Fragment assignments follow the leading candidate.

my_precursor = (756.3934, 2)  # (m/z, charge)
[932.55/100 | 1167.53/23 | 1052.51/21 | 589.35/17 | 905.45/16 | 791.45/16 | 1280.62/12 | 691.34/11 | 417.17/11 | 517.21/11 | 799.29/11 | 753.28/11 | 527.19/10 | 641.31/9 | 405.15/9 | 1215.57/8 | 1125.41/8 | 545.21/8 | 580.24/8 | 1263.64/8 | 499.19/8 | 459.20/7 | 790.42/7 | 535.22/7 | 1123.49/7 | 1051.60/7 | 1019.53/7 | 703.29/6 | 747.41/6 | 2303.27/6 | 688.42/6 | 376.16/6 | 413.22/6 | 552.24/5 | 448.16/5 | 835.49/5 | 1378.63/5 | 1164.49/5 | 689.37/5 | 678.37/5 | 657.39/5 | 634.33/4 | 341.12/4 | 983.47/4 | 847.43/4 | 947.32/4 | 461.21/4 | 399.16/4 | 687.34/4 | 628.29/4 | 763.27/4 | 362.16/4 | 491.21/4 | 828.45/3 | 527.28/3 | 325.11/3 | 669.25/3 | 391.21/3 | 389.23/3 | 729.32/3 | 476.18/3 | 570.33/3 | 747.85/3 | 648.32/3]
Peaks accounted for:
399.16	b_5-H2O
417.17	b_5
552.24	a_6
580.24	b_6
589.35	y_5
657.39	internal-PFVSII
688.42	y_6
835.49	y_7
932.55	y_8
Potential peptides:
  SASNGYPFVSIIEK (0.90)
PTMs: none; Formula: C69H106N16O22; Theoretical neutral mass: 1510.7668 Da; Precursor error: +3.6 ppm; Share of listed intensity explained: 30%; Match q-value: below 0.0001; Protein match: Uncharacterized protein (SAMN05444388_108190, A0A1M6PS44); Position in protein: 134-147; Neutral mass: 1510.772 Da
Apparently also in the isolation window: TELDFDVNDALMK, charge 2, m/z 755.86; its peaks: y_6 691.34, y_7 790.42, y_9 1052.51, y_10 1167.53, y_11 1280.62

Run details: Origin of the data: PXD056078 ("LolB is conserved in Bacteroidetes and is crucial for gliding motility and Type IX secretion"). Derived from Flavobacterium johnsoniae. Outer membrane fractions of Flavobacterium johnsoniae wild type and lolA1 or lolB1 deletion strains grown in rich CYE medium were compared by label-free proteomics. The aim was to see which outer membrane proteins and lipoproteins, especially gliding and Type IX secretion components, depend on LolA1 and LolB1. Digested with trypsin. Instrument for these spectra: timsTOF Pro.